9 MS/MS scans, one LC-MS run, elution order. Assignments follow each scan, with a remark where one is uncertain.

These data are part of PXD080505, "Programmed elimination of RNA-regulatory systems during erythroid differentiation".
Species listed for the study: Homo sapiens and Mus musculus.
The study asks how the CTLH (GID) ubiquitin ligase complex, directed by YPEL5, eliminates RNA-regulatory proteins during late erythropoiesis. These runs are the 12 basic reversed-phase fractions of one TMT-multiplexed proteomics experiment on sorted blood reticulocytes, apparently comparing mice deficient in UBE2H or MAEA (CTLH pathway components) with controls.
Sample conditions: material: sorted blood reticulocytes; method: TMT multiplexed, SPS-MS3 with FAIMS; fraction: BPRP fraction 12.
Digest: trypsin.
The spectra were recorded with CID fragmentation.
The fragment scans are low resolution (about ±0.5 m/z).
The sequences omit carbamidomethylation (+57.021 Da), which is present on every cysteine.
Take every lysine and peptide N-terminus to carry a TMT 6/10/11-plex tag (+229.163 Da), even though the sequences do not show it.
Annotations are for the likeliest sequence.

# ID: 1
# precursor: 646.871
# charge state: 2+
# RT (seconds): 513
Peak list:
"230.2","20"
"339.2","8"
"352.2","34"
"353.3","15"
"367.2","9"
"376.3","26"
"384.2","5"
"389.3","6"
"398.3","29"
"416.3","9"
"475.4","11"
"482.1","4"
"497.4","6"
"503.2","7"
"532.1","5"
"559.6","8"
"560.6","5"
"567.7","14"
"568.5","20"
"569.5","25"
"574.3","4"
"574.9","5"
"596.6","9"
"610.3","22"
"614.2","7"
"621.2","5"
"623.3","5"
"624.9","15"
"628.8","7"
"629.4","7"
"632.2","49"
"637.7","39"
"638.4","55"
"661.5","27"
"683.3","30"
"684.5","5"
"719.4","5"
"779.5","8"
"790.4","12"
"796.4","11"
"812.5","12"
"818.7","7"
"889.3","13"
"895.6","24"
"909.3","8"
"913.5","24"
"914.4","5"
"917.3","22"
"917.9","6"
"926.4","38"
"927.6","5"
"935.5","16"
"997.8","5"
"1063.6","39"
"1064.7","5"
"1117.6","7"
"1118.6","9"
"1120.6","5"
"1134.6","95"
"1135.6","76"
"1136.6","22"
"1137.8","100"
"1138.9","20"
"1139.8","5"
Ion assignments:
m/z 632.2: b3
m/z 637.7: precursor-H2O^2+
m/z 926.4: y6
m/z 661.5: y4
m/z 376.3: y1
m/z 917.3: b6
m/z 889.3: a6
m/z 812.5: y5
m/z 475.4: y2
m/z 367.2: b1
m/z 909.3: y6-NH3
m/z 339.2: a1
m/z 614.2: b3-H2O
m/z 719.4: b4
m/z 927.6: y6 isotope
m/z 574.3: y3
Rank 1: HNESVVK with a sodium ion in place of a proton (+21.982 Da); the site is not settled
Confidence in the match: 90%

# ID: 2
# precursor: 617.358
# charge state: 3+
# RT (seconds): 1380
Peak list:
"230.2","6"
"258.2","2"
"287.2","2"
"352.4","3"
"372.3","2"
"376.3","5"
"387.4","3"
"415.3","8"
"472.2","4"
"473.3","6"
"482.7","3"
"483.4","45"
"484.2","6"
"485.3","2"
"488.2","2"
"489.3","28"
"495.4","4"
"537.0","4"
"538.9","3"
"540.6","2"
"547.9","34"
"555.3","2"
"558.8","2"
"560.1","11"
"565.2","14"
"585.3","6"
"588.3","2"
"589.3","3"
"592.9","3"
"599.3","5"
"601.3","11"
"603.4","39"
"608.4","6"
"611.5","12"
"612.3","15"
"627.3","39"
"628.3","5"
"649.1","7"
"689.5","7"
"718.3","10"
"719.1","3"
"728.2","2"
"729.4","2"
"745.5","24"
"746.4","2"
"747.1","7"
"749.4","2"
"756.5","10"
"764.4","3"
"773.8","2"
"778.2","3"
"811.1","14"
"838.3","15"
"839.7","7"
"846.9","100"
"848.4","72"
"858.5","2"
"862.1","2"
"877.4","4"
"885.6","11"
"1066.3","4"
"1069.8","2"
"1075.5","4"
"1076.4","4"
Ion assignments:
m/z 611.5: precursor-H2O^3+
m/z 601.3: y6^2+
m/z 718.3: y8^2+
m/z 415.3: b2
m/z 649.1: b4
m/z 689.5: b8^2+
m/z 473.3: y2
m/z 376.3: y1
m/z 537.0: y5^2+
m/z 387.4: a2
m/z 778.2: b5
m/z 287.2: b1
Rank 1: GQPDEELKPK and a sodium ion in place of a proton (+21.982 Da), position not fixed by the fragments
Confidence in the match: 40%

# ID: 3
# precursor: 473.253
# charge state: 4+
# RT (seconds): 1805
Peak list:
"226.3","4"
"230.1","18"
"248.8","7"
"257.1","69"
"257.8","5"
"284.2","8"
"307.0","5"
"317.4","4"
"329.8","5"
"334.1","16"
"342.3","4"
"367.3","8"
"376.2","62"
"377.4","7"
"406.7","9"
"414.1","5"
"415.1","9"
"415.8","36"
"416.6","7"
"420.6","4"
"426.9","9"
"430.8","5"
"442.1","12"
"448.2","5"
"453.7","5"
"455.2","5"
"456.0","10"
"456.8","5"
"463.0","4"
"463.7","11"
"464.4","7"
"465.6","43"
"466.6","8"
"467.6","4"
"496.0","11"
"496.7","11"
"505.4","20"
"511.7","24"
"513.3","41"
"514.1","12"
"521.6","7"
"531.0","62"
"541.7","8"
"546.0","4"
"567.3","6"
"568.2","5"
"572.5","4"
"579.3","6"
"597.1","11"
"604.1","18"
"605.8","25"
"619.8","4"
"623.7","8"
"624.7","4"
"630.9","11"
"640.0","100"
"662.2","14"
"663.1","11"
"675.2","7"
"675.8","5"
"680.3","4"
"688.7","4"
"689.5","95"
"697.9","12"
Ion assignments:
m/z 640.0: b9^2+
m/z 689.5: b10^2+
m/z 257.1: y2^2+
m/z 376.2: y1
m/z 531.0: b7^2+
m/z 465.6: y10^3+
m/z 513.3: y2
m/z 415.8: y5^2+
m/z 605.8: y8^2+
m/z 604.1: b8^2+
m/z 662.2: y9^2+ or b4-H2O
m/z 442.1: y9^3+
m/z 697.9: y10^2+
m/z 630.9: b9-H2O^2+
m/z 367.3: b1
m/z 541.7: y7^2+
m/z 377.4: y1 isotope
m/z 567.3: b3
Rank 1: HEALENDFAVHK and a sodium ion in place of a proton (+21.982 Da), position not fixed by the fragments
Confidence in the match: 90%

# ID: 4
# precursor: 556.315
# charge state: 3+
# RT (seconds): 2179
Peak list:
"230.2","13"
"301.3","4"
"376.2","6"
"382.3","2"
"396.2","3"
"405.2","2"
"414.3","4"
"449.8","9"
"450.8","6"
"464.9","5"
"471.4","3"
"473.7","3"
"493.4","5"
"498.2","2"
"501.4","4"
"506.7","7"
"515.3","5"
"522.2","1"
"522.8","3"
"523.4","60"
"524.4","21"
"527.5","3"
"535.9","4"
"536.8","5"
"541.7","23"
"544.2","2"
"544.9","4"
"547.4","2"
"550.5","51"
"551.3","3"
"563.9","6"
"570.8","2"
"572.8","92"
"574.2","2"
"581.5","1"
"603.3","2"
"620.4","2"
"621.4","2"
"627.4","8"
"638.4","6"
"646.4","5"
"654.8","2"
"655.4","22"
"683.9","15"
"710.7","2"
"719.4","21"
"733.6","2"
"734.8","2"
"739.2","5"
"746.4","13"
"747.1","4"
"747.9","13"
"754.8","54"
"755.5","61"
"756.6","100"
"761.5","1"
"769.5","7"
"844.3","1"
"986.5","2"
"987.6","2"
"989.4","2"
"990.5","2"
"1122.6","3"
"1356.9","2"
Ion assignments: no assignments
Rank 1: none found

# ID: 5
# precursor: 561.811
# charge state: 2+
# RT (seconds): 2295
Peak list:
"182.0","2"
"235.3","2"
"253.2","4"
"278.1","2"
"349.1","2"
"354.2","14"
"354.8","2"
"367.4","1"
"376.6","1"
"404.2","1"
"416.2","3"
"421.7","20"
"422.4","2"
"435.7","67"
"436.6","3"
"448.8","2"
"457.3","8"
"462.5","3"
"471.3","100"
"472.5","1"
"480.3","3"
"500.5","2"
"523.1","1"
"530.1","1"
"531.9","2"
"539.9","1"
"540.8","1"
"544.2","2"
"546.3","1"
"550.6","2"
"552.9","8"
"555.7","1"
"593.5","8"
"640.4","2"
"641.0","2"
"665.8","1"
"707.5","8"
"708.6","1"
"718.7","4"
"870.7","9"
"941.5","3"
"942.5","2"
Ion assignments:
m/z 471.3: b6^2+
m/z 435.7: b5^2+
m/z 354.2: b4^2+
m/z 870.7: b5
m/z 552.9: precursor-H2O^2+
m/z 593.5: b3
m/z 707.5: b4
m/z 253.2: y2
m/z 941.5: b6
m/z 480.3: b2
m/z 416.2: y3
m/z 942.5: b6 isotope
m/z 708.6: b4 isotope
Rank 1: HLLNYAY
Confidence in the match: 99%
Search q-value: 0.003
Stretches of unproven order: H1-L2

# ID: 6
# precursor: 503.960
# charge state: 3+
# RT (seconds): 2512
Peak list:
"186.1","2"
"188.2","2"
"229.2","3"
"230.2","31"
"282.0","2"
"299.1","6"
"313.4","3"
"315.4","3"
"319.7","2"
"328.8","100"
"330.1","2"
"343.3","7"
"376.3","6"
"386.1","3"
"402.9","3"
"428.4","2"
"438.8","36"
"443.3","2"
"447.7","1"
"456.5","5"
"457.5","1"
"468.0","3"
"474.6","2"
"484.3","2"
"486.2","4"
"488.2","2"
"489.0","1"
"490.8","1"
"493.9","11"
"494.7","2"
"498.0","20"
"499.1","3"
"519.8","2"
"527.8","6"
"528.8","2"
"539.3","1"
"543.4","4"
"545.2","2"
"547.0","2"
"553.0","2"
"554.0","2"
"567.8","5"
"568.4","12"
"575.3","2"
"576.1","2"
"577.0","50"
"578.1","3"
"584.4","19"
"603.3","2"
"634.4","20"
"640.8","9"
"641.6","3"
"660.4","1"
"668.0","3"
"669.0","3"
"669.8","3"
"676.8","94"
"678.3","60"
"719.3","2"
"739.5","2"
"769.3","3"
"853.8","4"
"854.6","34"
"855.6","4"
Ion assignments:
m/z 438.8: b6^2+
m/z 634.4: y4
m/z 498.0: precursor-H2O^3+
m/z 584.4: y9^2+
m/z 343.3: b1
m/z 527.8: y8^2+
m/z 376.3: y1
m/z 543.4: b3
m/z 428.4: a2
m/z 739.5: b5
Rank 1: ILSPVDSGNK with a sodium ion in place of a proton (+21.982 Da); the site is not settled
Confidence in the match: 90%

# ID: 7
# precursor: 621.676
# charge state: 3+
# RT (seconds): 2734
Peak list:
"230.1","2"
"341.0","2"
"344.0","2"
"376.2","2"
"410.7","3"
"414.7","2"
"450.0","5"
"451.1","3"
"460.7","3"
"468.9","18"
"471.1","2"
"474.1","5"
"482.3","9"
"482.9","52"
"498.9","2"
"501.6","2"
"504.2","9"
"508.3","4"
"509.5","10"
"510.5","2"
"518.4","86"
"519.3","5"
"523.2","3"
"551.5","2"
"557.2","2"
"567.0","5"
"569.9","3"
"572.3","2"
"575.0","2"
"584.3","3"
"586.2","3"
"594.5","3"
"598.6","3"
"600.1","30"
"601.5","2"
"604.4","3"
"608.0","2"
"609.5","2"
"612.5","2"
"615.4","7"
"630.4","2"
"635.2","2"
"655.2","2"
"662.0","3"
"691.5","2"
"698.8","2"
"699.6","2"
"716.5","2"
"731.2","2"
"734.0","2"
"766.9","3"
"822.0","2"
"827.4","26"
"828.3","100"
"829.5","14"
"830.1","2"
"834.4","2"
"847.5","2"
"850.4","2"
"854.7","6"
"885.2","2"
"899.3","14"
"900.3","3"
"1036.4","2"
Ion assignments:
m/z 828.3: y5
m/z 518.4: b8^2+
m/z 829.5: y5 isotope
m/z 509.5: b8-H2O^2+
m/z 567.0: b9^2+
m/z 594.5: y3
m/z 523.2: b3
m/z 410.7: b6^2+
m/z 376.2: y1
m/z 635.2: b10^2+
Rank 1: VHGPLSNTPDFAK plus a sodium ion in place of a proton (+21.982 Da), site not determined
Confidence in the match: 90%

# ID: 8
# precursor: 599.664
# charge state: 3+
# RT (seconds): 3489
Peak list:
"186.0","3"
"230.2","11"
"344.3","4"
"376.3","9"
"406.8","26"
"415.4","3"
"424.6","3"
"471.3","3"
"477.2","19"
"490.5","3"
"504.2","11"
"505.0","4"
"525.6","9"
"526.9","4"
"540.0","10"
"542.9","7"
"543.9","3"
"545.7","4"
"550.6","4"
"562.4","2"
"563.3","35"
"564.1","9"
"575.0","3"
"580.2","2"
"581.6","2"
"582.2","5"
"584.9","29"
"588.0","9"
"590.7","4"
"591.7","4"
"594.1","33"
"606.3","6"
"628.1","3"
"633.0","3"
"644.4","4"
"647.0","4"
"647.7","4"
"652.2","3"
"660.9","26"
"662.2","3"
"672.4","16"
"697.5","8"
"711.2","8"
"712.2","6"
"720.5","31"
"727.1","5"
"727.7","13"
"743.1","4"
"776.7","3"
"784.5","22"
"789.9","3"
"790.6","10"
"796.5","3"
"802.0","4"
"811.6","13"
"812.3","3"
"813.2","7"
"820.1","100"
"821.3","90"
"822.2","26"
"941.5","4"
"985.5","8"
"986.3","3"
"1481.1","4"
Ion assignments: no assignments
Rank 1: unassigned

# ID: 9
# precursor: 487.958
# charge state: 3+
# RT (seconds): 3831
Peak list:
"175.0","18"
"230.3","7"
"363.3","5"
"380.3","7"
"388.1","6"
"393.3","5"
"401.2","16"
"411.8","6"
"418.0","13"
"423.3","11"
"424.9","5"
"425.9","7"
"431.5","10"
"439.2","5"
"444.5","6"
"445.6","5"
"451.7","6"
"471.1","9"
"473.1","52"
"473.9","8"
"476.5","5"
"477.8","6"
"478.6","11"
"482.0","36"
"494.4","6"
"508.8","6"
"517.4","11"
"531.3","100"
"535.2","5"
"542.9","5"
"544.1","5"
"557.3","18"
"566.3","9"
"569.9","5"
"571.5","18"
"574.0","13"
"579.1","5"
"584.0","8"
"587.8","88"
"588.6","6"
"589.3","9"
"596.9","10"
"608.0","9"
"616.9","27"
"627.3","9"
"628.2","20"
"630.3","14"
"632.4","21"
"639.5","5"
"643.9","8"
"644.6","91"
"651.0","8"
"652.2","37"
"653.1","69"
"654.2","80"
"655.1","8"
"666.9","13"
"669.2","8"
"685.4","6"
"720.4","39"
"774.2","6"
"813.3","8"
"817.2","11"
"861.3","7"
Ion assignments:
m/z 531.3: b8^2+
m/z 644.6: b10^2+
m/z 587.8: b9^2+
m/z 482.0: precursor-H2O^3+
m/z 628.2: b4
m/z 175.0: y1
m/z 557.3: b3
m/z 401.2: y3
m/z 418.0: y7^2+
m/z 566.3: y10^2+
m/z 813.3: b6
m/z 685.4: b5
m/z 535.2: y4-NH3
Rank 1: TLLAGQPELLR, carrying a sodium ion in place of a proton (+21.982 Da) at an undetermined site
Confidence in the match: 40%